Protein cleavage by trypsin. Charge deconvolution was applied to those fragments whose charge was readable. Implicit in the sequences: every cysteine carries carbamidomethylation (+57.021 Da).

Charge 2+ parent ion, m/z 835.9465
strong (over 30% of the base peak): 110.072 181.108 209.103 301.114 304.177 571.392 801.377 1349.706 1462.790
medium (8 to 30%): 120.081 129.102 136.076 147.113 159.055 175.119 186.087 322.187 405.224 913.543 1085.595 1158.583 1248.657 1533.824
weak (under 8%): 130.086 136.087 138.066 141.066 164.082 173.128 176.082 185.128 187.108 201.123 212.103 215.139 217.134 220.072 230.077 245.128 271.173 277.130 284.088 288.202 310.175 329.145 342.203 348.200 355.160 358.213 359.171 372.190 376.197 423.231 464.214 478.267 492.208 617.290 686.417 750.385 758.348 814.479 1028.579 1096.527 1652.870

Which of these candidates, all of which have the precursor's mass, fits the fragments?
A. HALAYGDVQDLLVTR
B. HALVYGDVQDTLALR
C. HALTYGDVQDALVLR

The answer is C. Matching the b and y ions to the spectrum gives 6 for A, 7 for B and 16 for C.

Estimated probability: 99%
Ions assigned: b2 209.103; Imm-H 110.072; b3-H2O 304.177; a2 181.108; y13 1462.790; y5 571.392; y12 1349.706; y10 1085.595; y11 1248.657; y8 913.543; y1 175.119; y14 1533.824; b3 322.187; b4-H2O 405.224; Imm-Y 136.076; y7 814.479; internal LT 215.139; internal AL 185.128; y2 288.202; b4 423.231; y9 1028.579; b7 758.348; y6 686.417